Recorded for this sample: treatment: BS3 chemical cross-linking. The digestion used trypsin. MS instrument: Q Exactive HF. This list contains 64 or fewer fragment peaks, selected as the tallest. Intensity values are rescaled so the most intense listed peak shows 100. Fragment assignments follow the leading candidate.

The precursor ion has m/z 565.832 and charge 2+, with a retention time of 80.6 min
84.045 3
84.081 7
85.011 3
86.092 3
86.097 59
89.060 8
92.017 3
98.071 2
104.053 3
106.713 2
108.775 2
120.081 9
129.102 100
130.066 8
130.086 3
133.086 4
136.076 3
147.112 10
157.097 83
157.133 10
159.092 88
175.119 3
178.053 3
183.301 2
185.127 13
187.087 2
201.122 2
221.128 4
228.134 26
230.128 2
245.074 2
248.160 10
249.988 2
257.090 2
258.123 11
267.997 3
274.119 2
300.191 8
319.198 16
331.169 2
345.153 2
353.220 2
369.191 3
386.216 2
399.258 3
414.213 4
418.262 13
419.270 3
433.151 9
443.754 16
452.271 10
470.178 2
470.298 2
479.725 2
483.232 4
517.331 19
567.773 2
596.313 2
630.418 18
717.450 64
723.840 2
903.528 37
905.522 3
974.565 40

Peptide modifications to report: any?
Reportable modification: yes; carbamylation on the N-terminus.

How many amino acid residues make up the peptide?
Residues: 10.

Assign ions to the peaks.
129.102 a1 | 159.092 imm(W) | 157.097 b1 | 717.450 y7 | 86.097 imm(L/I) | 974.565 y9 | 903.528 y8 | 228.134 b2 | 517.331 y5 | 630.418 y6 | 319.198 y3 | 443.754 y8-17^2+ | 418.262 y4 | 258.123 AW internal | 147.112 y1 | 248.160 y2 | 452.271 y8^2+ | 300.191 SIV internal | 84.081 imm(K-17) | 414.213 b3 | 483.232 b4-18 | 399.258 SIVV internal | 130.086 y1-17 | 274.119 WS internal | 230.128 AW-28 internal | 596.313 b5-18 | 201.122 SI internal | 345.153 AWS internal | 386.216 a3

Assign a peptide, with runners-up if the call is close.
  [Carbamyl]-IAWSIVVATK (prob. 0.90)

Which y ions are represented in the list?
y1, y2, y3, y4, y5, y6, y7, y8 and y9.

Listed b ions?
b1, b2 and b3.

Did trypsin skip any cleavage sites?
No.

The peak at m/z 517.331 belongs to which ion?
The peak at m/z 517.331 comes from y5, that is, the last 5 residues (VVATK), charge 1+.